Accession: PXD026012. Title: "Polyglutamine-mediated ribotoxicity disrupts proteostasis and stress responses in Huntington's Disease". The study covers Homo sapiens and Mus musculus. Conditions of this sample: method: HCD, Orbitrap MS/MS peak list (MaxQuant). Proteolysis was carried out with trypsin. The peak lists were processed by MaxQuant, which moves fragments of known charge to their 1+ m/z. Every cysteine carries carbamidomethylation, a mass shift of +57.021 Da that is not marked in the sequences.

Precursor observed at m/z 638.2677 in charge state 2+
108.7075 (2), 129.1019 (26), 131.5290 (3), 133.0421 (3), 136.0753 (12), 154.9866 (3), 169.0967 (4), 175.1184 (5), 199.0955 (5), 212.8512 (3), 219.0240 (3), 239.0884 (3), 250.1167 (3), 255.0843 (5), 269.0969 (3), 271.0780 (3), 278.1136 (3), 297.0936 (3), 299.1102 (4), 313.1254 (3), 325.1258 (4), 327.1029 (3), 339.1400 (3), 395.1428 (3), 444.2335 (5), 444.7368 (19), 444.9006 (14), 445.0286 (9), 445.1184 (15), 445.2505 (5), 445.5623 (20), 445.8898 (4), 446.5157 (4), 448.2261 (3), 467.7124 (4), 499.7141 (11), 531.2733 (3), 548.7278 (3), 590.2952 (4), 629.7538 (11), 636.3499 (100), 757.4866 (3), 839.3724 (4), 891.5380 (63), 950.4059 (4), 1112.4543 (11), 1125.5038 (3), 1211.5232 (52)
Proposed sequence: YNCDKM[Oxidation]ICR, probability 90%
Mods: oxidation on M6; Calculated monoisotopic mass: 1274.5206 Da; Error: +0.2 ppm; Explained intensity: 14%; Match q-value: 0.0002; Measured neutral mass: 1274.521 Da; Order not shown by the fragments: C3-M6, I7-C8
Matched peaks: 175.1184 (y1), 448.2261 (y3), 499.7141 (y7^2), 1112.4543 (y8), 278.1136 (b2), 531.2733 (y4-64), 467.7124 (y7-64^2), 250.1167 (a2), 629.7538 (precursor-17^2), 133.0421 (C(cam) immonium), 136.0753 (Y immonium)